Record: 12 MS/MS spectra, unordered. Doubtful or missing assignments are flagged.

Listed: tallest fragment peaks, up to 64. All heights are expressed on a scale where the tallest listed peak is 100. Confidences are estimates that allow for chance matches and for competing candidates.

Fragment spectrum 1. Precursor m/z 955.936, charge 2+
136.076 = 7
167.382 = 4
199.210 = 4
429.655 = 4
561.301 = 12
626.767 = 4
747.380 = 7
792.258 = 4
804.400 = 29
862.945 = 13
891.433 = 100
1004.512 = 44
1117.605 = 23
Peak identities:
804.40 y7
1004.51 y9 +VT
1117.61 y10 +L
Putative IDs:
#1 SGMDMAEALVTANELDSR isolated at M+1, low

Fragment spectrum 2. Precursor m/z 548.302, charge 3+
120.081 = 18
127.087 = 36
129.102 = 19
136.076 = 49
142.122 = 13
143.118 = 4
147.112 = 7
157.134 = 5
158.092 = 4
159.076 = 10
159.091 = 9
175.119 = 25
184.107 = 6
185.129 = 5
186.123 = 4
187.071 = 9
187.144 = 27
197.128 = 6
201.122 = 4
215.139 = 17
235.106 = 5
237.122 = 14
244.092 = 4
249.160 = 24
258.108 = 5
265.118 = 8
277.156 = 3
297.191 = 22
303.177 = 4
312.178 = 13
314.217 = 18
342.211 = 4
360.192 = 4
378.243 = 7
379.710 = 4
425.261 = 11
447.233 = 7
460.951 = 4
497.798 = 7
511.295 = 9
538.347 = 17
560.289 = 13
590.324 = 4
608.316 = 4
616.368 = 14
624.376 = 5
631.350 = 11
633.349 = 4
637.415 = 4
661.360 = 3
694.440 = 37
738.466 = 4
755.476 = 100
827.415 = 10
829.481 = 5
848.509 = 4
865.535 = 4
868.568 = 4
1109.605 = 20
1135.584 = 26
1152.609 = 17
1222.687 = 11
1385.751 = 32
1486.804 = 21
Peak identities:
175.12 y1 +R
312.18 y2 +H
425.26 y3 +L
538.35 y4 +L
637.42 y5 +V
694.44 y6 +G
865.54 y7 +K(carb)
1152.61 y10 +DGD
633.35 y11++ +I
215.14 b2 +IT
158.09 y1-NH3
848.51 y7-NH3
1135.58 y10-NH3
197.13 b2-H2O
360.19 b3-H2O
187.14 a2
136.08 Y immonium
Putative IDs:
#1 ITYIDGDK(carb)GVLLHR, fairly high

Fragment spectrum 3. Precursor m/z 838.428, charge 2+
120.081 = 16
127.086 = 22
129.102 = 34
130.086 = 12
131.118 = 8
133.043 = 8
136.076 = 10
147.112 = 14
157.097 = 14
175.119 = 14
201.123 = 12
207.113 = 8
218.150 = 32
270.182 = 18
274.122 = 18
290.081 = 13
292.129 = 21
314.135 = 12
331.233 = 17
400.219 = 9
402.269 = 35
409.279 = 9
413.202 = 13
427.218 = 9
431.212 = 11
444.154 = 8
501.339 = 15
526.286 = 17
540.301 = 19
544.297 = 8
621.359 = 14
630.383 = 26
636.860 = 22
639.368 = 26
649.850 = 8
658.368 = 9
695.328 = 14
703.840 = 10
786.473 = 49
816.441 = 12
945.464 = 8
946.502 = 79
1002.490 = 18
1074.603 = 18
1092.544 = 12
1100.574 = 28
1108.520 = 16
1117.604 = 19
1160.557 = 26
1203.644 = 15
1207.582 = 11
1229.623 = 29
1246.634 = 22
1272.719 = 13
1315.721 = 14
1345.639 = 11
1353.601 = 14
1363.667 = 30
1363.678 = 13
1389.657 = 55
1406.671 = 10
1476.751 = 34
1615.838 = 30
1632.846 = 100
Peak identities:
147.11 y1 +K
218.15 y2 +A
331.23 y3 +L
402.27 y4 +A
501.34 y5 +V
630.38 y6 +E
786.47 y8 +GV
946.50 y9 +C(cam)
1117.60 y10 +K(carb)
1246.63 y11 +E
1406.67 y12 +C(cam)
703.84 y12++
157.10 b2 +GV
270.18 b3 +I
1345.64 b12
130.09 y1-NH3
201.12 y2-NH3
1100.57 y10-NH3
1229.62 y11-NH3
1389.66 y12-NH3
695.33 y12-NH3++
129.10 a2
274.12 int IC(cam)
290.08 int C(cam)E
133.04 C(cam) immonium
Putative IDs:
#1 GVIC(cam)EK(carb)C(cam)GVEVALAK, fairly high

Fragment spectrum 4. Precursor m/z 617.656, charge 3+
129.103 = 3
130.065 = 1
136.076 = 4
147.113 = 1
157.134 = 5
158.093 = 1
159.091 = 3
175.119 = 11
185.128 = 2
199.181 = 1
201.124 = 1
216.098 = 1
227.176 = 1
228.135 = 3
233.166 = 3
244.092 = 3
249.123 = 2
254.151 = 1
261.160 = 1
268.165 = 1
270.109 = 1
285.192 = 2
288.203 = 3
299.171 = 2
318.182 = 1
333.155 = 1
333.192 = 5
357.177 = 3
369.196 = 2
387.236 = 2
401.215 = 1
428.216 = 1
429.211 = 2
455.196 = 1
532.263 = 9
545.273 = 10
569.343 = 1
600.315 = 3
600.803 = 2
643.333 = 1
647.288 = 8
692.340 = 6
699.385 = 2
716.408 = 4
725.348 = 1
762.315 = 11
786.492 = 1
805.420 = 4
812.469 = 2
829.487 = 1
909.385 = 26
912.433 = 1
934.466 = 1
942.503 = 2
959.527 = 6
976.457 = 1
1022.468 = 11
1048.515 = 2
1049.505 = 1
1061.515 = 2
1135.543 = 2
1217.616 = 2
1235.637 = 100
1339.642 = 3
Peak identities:
175.12 y1 +R
369.20 y3 +GH
532.26 y4 +Y
647.29 y5 +D
762.32 y6 +D
909.39 y7 +F
455.20 y7++
1022.47 y8 +I
1135.54 y9 +I
1339.64 y11 +GF
285.19 b2 +(carb)-IK
569.34 b5 +VQG
716.41 b6 +F
829.49 b7 +I
158.09 y1-NH3
725.35 y12-H2O++
268.17 b2-NH3
699.39 b6-NH3
812.47 b7-NH3
129.10 a1
318.18 int GFI
333.16 int QGF
136.08 Y immonium
Putative IDs:
#1 (carb)-IKVQGFIIFDDYGHR, low
#2 IK(carb)VQGFIIFDDYGHR, very low

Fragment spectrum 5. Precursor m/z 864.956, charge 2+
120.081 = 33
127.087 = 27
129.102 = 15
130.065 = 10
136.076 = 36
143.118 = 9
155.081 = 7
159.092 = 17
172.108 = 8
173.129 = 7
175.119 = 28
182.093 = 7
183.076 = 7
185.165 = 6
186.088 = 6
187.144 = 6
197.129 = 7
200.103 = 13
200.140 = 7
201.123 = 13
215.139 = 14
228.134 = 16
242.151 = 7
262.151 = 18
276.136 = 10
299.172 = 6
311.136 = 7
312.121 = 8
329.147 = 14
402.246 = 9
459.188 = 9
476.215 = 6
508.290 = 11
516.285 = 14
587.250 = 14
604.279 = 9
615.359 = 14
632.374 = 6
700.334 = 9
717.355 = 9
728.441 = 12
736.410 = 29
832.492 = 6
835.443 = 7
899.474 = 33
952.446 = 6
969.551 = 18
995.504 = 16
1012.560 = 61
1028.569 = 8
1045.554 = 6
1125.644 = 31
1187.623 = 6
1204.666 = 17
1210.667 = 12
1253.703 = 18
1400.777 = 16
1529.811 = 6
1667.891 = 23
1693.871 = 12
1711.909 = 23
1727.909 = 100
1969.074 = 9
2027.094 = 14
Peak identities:
175.12 y1 +R
508.29 y4 +GIY
736.41 y6 +GK(carb)
899.47 y7 +Y
1012.56 y8 +L
1125.64 y9 +I
1253.70 y10 +Q
1400.78 y11 +F
1529.81 y12 +E
200.10 b2 +QA
329.15 b3 +E
476.22 b4 +F
604.28 b5 +Q
717.36 b6 +I
182.09 b2-H2O
183.08 b2-NH3
311.14 b3-H2O
312.12 b3-NH3
459.19 b4-NH3
587.25 b5-NH3
700.33 b6-NH3
172.11 a2
242.15 int QI
276.14 int FQ
120.08 F immonium
136.08 Y immonium
Putative IDs:
#1 QAEFQILYGK(carb)GIYR, fairly high

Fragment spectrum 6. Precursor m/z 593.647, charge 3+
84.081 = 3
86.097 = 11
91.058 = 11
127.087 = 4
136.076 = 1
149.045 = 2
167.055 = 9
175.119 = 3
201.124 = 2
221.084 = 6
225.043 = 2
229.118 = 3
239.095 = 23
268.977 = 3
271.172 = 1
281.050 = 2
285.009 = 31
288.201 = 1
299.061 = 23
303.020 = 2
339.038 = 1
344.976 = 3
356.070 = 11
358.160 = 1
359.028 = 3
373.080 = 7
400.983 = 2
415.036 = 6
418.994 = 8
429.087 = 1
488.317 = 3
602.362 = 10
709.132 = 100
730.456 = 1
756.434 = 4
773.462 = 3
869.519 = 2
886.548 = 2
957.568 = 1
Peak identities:
175.12 y1 +R
288.20 y2 +L
488.32 y4 +SI
602.36 y5 +N
773.46 y6 +K(carb)
886.55 y7 +L
229.12 b2 +LD
358.16 b3 +E
271.17 y2-NH3
756.43 y6-NH3
869.52 y7-NH3
201.12 a2
86.10 L/I immonium
136.08 Y immonium
Putative IDs:
#1 LDEYETAALK(carb)NSILR, medium

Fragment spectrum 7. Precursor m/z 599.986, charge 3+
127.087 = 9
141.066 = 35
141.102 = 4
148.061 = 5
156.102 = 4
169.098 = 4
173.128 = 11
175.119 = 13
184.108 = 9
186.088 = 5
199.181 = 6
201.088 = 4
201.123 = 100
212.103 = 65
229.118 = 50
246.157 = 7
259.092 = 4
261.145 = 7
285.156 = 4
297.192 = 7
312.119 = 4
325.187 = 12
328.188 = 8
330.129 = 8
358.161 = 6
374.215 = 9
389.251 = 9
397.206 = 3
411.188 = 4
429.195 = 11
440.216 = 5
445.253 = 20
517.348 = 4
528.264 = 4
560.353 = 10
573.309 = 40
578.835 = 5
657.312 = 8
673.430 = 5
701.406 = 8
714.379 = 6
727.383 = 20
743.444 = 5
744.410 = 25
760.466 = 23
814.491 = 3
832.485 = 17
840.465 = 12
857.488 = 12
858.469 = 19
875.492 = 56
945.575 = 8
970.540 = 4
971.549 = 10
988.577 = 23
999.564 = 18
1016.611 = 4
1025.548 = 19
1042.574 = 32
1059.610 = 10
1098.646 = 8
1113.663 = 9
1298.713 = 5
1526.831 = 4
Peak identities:
175.12 y1 +R
246.16 y2 +A
374.22 y3 +Q
445.25 y4 +A
573.31 y5 +Q
744.41 y6 +K(carb)
857.49 y7 +I
1042.57 y9 +GQ
229.12 b2 +DI
328.19 b3 +V
657.31 b6 +EEA
727.38 y6-NH3
840.47 y7-NH3
1025.55 y9-NH3
201.12 a2
186.09 int GQ
201.09 int EA
259.09 int EE
285.16 int VGQ
312.12 int EEA-H2O
330.13 int EEA
358.16 int VEE
429.20 int VEEA
Putative IDs:
#1 DIVEEAVGQIK(carb)QAQAR, fairly high

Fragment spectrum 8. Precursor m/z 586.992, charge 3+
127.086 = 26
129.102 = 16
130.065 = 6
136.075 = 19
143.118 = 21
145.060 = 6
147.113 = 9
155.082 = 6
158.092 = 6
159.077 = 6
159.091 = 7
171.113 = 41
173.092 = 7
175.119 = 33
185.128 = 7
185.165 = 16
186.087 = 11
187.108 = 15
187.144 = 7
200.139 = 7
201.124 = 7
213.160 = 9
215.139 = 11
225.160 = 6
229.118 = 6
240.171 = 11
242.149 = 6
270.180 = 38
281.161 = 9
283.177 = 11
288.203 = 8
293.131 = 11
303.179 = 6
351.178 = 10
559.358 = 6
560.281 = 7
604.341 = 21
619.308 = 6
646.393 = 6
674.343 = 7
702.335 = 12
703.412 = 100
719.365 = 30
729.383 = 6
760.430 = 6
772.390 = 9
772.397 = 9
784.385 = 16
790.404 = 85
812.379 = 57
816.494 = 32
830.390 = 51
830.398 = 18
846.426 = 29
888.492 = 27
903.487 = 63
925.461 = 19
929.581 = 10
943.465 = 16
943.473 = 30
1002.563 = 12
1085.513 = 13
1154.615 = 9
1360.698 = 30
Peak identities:
175.12 y1 +R
288.20 y2 +L
559.36 y5 +GTI
646.39 y6 +S
703.41 y7 +G
816.49 y8 +L
929.58 y9 +L
702.34 b6
830.39 b7 +Q
943.47 b8 +L
158.09 y1-NH3
293.13 b5-H2O++
812.38 b7-H2O
925.46 b8-H2O
173.09 a2
674.34 a6
Putative IDs:
#1 EAAH(cam)HVQLLGSGTILR, very low
#2 EAAHH(cam)VQLLGSGTILR, very low
#3 E(cam)AAHHVQLLGSGTILR, very low

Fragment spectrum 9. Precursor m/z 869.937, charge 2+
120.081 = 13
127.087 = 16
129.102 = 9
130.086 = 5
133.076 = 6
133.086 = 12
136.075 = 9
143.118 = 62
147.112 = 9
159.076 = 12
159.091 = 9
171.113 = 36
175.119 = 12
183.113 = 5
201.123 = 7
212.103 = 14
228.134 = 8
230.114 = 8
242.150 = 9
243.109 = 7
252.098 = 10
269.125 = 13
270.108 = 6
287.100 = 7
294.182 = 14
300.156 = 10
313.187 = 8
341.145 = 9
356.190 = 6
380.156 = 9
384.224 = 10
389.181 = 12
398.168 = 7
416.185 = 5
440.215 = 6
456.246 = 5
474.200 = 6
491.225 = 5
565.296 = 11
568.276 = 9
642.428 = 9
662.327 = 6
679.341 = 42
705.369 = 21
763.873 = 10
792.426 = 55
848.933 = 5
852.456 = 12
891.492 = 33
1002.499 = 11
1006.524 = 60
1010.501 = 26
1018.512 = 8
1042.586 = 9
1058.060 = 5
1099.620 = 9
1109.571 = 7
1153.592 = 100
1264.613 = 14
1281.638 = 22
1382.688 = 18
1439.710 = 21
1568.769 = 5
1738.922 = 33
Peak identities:
147.11 y1 +K
294.18 y2 +F
565.30 y4 +D(cam)V
679.34 y5 +N
792.43 y6 +L
891.49 y7 +V
1006.52 y8 +D
1153.59 y9 +F
1281.64 y10 +Q
1382.69 y11 +T
1439.71 y12 +G
1568.77 y13 +E
171.11 b2 +AV
300.16 b3 +E
129.10 y1-H2O
130.09 y1-NH3
662.33 y5-NH3
1264.61 y10-NH3
440.22 b5-H2O
568.28 b6-H2O
143.12 a2
159.08 int GT
212.10 int TQ-H2O
228.13 int LN
230.11 int TQ
287.10 int ND(cam)
120.08 F immonium
Putative IDs:
#1 AVEGTQFDVLND(cam)VFK, medium

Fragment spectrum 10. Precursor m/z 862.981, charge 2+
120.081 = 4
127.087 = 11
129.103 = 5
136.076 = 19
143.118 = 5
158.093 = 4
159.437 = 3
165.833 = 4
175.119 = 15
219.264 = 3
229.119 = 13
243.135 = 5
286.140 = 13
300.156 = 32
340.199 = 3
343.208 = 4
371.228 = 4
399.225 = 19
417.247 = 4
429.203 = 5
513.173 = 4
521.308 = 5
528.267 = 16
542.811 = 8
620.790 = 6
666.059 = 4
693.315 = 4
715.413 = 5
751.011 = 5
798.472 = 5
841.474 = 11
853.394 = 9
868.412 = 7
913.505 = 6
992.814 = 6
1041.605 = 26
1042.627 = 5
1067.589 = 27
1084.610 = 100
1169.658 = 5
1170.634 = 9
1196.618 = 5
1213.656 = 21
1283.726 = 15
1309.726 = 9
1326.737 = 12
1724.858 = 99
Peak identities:
175.12 y1 +R
417.25 y3 +LE
715.41 y6 +QAV
1084.61 y9 +PTK(carb)
542.81 y9++
1213.66 y10 +E
1326.74 y11 +L
229.12 b2 +ID
300.16 b3 +A
399.23 b4 +V
158.09 y1-NH3
1067.59 y9-NH3
1196.62 y10-NH3
1309.73 y11-NH3
371.23 a4
243.14 int LE
286.14 int DAV
Putative IDs:
#1 IDAVLEPTK(carb)QAVLER, fairly high

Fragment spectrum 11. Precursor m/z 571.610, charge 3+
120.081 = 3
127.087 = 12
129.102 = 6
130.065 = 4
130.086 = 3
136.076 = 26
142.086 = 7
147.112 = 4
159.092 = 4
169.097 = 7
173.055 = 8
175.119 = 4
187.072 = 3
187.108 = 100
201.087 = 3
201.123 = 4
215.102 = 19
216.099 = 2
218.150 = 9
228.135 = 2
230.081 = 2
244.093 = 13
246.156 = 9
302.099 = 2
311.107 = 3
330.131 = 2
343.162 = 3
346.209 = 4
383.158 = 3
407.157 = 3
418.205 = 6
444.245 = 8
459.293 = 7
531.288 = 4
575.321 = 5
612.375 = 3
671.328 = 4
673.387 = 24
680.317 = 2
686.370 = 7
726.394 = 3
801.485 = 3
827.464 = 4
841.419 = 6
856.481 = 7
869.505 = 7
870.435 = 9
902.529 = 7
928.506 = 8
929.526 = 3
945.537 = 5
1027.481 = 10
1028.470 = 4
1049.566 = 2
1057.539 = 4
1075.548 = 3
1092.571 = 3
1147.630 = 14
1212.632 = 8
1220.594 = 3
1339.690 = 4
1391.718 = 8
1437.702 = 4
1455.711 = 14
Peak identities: none made
Putative IDs: unassigned

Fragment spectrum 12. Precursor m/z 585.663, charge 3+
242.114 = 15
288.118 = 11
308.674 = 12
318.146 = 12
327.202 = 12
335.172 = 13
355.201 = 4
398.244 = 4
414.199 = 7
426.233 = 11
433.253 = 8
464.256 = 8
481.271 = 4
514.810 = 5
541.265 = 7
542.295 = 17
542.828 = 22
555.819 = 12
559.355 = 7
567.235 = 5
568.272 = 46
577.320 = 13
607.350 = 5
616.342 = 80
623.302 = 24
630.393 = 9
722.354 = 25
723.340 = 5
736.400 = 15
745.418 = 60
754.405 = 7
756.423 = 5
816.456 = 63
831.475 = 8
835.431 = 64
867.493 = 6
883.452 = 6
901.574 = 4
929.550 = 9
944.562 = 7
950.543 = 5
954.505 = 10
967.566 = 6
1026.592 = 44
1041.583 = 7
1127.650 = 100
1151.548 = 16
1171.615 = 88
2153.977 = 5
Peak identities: none made
Putative IDs: none found

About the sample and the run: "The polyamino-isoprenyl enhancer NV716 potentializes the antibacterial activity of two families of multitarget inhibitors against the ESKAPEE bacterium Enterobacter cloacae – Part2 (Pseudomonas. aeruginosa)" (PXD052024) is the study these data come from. Sample source (organism): Pseudomonas aeruginosa BWHPSA046. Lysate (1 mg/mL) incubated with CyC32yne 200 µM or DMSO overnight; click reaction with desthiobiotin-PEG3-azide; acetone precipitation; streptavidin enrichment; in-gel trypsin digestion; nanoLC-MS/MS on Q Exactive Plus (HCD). Protein cleavage by trypsin. The instrument in this experiment was Q Exactive Plus. Note that fragments of known charge are reported as if singly charged.